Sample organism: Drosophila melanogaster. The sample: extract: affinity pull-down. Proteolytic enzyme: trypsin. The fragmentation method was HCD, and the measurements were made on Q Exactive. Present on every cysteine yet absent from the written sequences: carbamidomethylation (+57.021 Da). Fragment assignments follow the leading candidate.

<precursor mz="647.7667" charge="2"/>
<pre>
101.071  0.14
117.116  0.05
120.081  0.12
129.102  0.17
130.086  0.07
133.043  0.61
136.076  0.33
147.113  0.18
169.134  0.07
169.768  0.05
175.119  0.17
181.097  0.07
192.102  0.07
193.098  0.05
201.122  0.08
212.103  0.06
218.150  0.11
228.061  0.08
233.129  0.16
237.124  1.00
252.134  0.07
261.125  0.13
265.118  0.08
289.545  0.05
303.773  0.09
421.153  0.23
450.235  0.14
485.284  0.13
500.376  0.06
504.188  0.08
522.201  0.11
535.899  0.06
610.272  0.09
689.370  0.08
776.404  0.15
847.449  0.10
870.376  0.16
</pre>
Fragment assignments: [(147.113, "y1"), (218.150, "y2"), (450.235, "y4"), (610.272, "y5"), (870.376, "y7"), (265.118, "b2"), (522.201, "b4"), (129.102, "y1-H2O"), (130.086, "y1-NH3"), (201.122, "y2-NH3"), (504.188, "b4-H2O"), (237.124, "a2"), (233.129, "int(PY-CO)"), (261.125, "int(PY)"), (421.153, "int(YCP)"), (133.043, "C(cam) immonium"), (136.076, "Y immonium")]
Call: TYCPYCTMAK (very high)
Chemical formula: C55H83N13O17S3
Monoisotopic mass: 1293.5192 Da
Mass error: -0.3 ppm
Explained intensity: 68%
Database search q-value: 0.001
Organism: Drosophila melanogaster
Neutral mass: 1293.519 Da
Order taken from the database: T1-Y2, T7-M8